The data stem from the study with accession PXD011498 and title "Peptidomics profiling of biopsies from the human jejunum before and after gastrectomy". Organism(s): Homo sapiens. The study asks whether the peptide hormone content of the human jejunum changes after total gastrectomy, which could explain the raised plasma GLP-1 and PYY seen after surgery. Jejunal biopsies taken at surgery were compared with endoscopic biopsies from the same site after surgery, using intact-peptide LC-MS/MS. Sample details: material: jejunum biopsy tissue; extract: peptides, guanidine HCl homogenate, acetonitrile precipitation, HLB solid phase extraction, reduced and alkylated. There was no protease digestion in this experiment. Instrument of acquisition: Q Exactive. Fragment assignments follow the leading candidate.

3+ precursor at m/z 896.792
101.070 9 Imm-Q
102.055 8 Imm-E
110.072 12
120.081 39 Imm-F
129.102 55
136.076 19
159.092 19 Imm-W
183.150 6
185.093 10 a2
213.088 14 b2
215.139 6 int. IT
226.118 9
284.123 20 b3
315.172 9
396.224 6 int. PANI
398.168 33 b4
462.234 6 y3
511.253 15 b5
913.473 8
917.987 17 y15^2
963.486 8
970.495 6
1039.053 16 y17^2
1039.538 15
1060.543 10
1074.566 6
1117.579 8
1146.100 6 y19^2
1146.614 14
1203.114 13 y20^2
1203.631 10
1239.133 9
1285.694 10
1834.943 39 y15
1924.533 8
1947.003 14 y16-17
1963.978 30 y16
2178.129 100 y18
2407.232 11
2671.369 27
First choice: DPANITLEPMEIRTFLASVQWKE
Confidence in the match: probable, 90%
Modifications: none
Elemental formula: C121H190N30O37S
Explained intensity: 62%
Source protein: Lysosomal alpha-mannosidase (MAN2B1, O00754)
Organism: Homo sapiens
Stretches of unproven order: D1-P2, P9-Q20, W21-E23